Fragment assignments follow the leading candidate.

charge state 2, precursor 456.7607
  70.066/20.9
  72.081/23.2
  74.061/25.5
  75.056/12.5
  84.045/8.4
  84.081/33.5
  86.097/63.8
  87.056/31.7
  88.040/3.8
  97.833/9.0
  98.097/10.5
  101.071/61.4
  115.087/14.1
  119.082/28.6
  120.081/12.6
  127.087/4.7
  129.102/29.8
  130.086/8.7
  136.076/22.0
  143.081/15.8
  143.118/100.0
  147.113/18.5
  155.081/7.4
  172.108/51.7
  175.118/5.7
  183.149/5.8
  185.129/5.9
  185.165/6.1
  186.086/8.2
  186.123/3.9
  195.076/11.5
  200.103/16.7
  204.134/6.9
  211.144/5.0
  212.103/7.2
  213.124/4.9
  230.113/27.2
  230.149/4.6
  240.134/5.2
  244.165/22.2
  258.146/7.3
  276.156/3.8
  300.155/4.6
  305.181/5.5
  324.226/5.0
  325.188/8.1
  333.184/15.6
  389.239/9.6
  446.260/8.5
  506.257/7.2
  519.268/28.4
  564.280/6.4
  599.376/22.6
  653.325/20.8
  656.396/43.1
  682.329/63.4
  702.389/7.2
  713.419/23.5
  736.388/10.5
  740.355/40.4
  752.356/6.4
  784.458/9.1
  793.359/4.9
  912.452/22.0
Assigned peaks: none made
Putative IDs: unassigned
Observed mass: 911.507 Da

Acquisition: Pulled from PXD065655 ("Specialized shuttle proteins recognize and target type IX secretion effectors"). Sample species: Flavobacterium johnsoniae. Experimental condition: strain: CJ1827 (streptomycin-resistant derivative of ATCC 17061); material: cell lysate; medium: Casitone Yeast Extract (CYE); extract: anti-GFP co-immunoprecipitation after DSSO cross-linking. The enzyme used for digestion was trypsin. The instrument used was Q Exactive Plus. Note that fragments of known charge are reported as if singly charged.